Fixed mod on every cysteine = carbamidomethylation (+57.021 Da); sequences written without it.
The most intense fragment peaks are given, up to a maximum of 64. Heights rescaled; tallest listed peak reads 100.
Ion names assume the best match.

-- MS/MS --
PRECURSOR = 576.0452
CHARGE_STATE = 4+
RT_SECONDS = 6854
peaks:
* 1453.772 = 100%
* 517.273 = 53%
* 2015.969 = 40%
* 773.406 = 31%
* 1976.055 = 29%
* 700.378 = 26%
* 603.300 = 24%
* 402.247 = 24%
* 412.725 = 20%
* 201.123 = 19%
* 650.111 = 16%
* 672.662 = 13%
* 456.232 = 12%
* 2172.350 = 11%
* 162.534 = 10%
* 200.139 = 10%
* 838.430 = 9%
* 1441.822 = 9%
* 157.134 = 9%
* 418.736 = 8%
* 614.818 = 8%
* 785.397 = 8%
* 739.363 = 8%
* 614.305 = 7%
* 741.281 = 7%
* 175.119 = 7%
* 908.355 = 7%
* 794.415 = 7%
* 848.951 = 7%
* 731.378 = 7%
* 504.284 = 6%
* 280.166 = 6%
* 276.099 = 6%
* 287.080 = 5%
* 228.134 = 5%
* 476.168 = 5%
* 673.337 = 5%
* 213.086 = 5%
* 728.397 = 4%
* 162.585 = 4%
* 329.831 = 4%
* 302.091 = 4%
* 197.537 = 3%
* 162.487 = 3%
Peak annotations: 175.119 y(1); 402.247 y(3); 517.273 y(4); 1453.772 y(12); 848.951 y(14)++; 228.134 b(2); 1976.055 y(17)-H3PO4; 200.139 a(2); 213.086 int DP
Possible sequences: {"NLS(+79.97)PIKDPDRLLQDVDINR": "90%"}
Monoisotopic mass: 2300.1526 Da
Precursor mass error: -0.4 ppm
Explained intensity: 39%
Bond coverage: 6 of 18
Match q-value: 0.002
Stretches of unproven order: N1-L2, S3-I5, K6-D7, P8-V15, I17-N18

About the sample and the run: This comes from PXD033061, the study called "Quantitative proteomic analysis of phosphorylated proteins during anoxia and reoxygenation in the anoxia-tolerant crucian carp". Sample organism: Carassius carassius. The sample: material: brain; extract: phosphopeptides (TiO2 enrichment). Digestion: trypsin. The instrument was Q Exactive.